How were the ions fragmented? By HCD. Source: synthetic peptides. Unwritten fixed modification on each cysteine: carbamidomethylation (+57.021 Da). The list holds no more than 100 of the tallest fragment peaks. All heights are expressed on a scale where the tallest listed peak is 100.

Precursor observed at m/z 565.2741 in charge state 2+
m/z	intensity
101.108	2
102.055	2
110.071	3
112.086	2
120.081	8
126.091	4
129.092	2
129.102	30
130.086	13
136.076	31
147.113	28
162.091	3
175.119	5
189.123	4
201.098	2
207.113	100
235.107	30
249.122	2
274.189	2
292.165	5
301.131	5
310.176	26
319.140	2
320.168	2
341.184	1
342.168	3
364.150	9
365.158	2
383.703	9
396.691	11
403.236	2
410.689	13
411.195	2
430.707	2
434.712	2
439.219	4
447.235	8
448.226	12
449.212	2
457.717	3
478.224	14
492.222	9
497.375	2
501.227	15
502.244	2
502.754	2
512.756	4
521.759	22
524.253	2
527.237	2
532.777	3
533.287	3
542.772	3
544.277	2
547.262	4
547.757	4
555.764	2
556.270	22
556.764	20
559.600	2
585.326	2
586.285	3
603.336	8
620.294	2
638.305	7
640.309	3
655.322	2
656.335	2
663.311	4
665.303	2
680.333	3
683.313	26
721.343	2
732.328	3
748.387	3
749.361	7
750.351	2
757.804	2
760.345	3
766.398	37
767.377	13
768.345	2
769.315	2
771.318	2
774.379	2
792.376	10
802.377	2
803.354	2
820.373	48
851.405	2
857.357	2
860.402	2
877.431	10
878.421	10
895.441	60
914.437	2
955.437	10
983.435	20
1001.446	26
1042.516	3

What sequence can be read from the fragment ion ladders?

The precursor is at m/z 565.2741, its charge is 2+, and its neutral mass is 1128.534 Da.

Series: y; read from: C-terminus; start: water plus a proton (19.018):
y1 147.113: +128.095 = K
y2 310.176: +163.063 = Y
y3 447.235: +137.059 = H
y4 603.336: +156.101 = R
y5 766.398: +163.062 = Y
y6 895.441: +129.043 = E
y7 1042.516: +147.075 = F
Remaining mass between the last y ion and MH+: 87.02 = S

The b series is read from the N-terminus and starts from a proton (1.007):
b2 235.107: +234.100 = a gap (could be A + Y, or F + S, or H + P, in either order)
b3 364.150: +129.043 = E
b5 683.313: +319.163 = a gap (could be R + Y, in either order)
b6 820.373: +137.060 = H
b7 983.435: +163.062 = Y
From the final b ion to the full peptide (MH+, water subtracted): 128.10 = K

So the match is SFEYRHYK, and its mass works out to 1128.535 Da.

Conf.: 99%
Explained peaks: 147.113 -> y1, 310.176 -> y2, 447.235 -> y3, 603.336 -> y4, 766.398 -> y5, 383.703 -> y5^2+, 895.441 -> y6, 448.226 -> y6^2+, 1042.516 -> y7, 521.759 -> y7^2+, 235.107 -> b2, 364.150 -> b3, 683.313 -> b5, 820.373 -> b6, 410.689 -> b6^2+, 983.435 -> b7, 492.222 -> b7^2+, 129.102 -> y1-H2O, 130.086 -> y1-NH3, 292.165 -> y2-H2O, 585.326 -> y4-H2O, 877.431 -> y6-H2O, 878.421 -> y6-NH3, 439.219 -> y6-H2O^2+, 512.756 -> y7-H2O^2+, 665.303 -> b5-H2O, 207.113 -> a2, 655.322 -> a5, 792.376 -> a6, 955.437 -> a7, 556.270 -> precursor-H2O^2+, 556.764 -> precursor-NH3^2+, 301.131 -> internal HY, 449.212 -> internal EYR, 620.294 -> internal YRHY, 101.108 -> Imm-K, 102.055 -> Imm-E, 110.071 -> Imm-H, 112.086 -> Imm-R-NH3, 120.081 -> Imm-F, 136.076 -> Imm-Y